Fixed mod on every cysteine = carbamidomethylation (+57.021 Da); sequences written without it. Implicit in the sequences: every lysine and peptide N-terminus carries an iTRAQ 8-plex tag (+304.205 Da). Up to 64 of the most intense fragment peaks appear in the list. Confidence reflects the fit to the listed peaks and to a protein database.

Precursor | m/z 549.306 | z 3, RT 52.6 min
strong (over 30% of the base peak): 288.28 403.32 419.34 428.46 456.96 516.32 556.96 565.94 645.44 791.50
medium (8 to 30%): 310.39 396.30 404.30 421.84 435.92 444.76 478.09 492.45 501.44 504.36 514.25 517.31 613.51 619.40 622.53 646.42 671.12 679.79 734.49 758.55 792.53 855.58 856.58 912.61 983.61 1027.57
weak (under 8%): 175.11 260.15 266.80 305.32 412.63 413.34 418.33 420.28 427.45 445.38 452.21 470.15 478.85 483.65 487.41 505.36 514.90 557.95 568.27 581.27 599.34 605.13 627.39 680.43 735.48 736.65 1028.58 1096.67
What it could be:
- NLSDGPLELDLR - 0.99
Formula: C64[13C]7H120N19[15N]O24 | Share of listed intensity explained: 85% | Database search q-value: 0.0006 | Observed mass: 1644.896 Da | Residues whose order the peaks leave open: L2-S3
Assigned peaks: 175.11 y1, 288.28 y2, 310.39 b3²⁺, 396.30 b5²⁺, 403.32 y3, 404.30 y3 isotope, 419.34 b1, 420.28 b1 isotope, 428.46 y7²⁺, 435.92 b6-H2O²⁺, 444.76 b6²⁺, 456.96 y8²⁺, 492.45 b7-H2O²⁺, 501.44 b7²⁺, 504.36 a2, 514.25 y9²⁺, 516.32 y4, 517.31 y4 isotope, 556.96 b8-H2O²⁺, 565.94 b8²⁺, 613.51 b9-H2O²⁺, 619.40 b3, 622.53 b9²⁺, 627.39 y5-H2O, 645.44 y5, 646.42 y5 isotope, 671.12 b10-H2O²⁺, 679.79 b10²⁺, 734.49 b4, 735.48 b4 isotope, 736.65 b11²⁺, 758.55 y6, 791.50 b5, 792.53 b5 isotope, 855.58 y7, 856.58 y7 isotope, 912.61 y8, 983.61 b7-H2O, 1027.57 y9, 1028.58 y9 isotope, 1096.67 y10-H2O

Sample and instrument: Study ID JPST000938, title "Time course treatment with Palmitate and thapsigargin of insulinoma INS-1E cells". The sample material stems from Rattus rattus. Conditions of this sample: material: INS-1E insulinoma cells; strain: INS-1E. Proteins were subjected to digestion with trypsin. The mass spectrometer used was LTQ Orbitrap Velos, with CID as the fragmentation method. Low-resolution MS/MS; allow 0.5 m/z on fragment masses.